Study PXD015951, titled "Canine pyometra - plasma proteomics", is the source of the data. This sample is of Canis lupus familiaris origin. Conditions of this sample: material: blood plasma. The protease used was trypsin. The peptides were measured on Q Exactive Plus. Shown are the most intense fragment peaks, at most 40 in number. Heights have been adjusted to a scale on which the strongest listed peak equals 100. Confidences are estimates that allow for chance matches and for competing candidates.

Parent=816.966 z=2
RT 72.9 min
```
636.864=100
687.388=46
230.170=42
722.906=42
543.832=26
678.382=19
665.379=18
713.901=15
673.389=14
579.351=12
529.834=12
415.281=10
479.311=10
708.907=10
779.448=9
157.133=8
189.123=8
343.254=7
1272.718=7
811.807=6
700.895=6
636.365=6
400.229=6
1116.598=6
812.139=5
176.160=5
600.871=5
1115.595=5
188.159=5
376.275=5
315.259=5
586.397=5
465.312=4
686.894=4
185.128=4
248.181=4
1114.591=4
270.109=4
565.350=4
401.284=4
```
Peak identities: 189.123 -> y2 | 343.254 -> b1 | 543.832 -> b5^2 | 579.351 -> b6^2 | 1272.718 -> b7 | 636.864 -> b7^2 | 687.388 -> b8^2 | 722.906 -> b9^2 | 779.448 -> b10^2 | 678.382 -> b8-18^2 | 713.901 -> b9-18^2 | 315.259 -> a1 | 157.133 -> int(AL-28) | 185.128 -> int(AL) | 230.170 -> intact tag
Assignment: (tmt)-LK(tmt)EQEADTALG 99%
Mods: a TMT 6/10/11-plex tag on the N-terminus and a TMT 6/10/11-plex tag on K2
Chemical formula: C65[13C]8H123N15[15N]2O24
Theoretical neutral mass: 1631.9136 Da
Matched intensity: 68%
Organism: Canis lupus
Observed mass: 1631.917 Da
Residues the ladder does not order: K2-E5